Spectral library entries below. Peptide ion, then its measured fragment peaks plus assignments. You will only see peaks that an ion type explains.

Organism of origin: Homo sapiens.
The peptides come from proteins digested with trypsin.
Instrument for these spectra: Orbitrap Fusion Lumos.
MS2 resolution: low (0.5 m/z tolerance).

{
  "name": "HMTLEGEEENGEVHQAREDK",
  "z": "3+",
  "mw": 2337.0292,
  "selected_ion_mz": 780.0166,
  "msms": [[269.09,1000,"b2"],[1035.84,936,"y18^2+"],[771.11,859,"y13^2+"],[883.53,603,"y7"],[241.05,526,"a2"],[129.13,465,"y1-H2O"],[746.43,460,"y6"],[928.45,360,"y16^2+"],[985.21,359,"y17^2+"],[884.40,344,"y7 isotope"],[618.30,316,"y5"],[612.38,289,"b5"],[244.18,285,"y2-H2O"],[863.92,260,"y15^2+"],[982.68,256,"y8"],[641.71,218,"y11^2+"],[1100.96,217,"y19^2+"],[1168.64,208,"y10"]]
}
Confidence: secure